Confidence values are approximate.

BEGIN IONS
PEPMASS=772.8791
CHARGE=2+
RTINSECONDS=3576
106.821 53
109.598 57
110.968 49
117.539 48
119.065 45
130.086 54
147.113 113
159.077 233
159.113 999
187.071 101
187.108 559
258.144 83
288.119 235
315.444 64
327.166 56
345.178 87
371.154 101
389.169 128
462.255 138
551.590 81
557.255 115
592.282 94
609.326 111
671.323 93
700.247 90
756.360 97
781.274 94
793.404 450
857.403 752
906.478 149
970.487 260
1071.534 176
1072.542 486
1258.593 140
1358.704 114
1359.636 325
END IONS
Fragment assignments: y1 = 147.113, y4 = 462.255, y5 = 609.326, y6 = 756.360, y7 = 857.403, y8 = 970.487, y9 = 1071.534, b2 = 187.108, b4 = 345.178, y1-NH3 = 130.086, y2-H2O = 258.144, y7-CH4SO = 793.404, y10-NH3 2+ = 592.282, y12-NH3 2+ = 671.323, b4-H2O = 327.166, b6-H2O = 557.255, a2 = 159.113, internal TG = 159.077, internal GE = 187.071, internal TGE = 288.119, internal TGET = 389.169
Candidate: SVTGETITM[Oxidation]FSVEK (very strong, 99%)
Calculated mass: 1543.7440 Da
Cleavages seen: 9 of 13
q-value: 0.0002
Organism: Drosophila melanogaster
Precursor neutral mass: 1543.744 Da

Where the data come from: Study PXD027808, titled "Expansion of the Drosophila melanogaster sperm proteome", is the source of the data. Sample source (organism): Drosophila melanogaster. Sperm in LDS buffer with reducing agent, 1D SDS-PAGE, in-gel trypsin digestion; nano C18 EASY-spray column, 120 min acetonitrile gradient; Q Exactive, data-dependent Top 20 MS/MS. Experimental condition: strain: w1118; material: sperm from seminal vesicles; time: 7 days old; medium: cornmeal medium. Digestion was done with trypsin. Run on Q Exactive.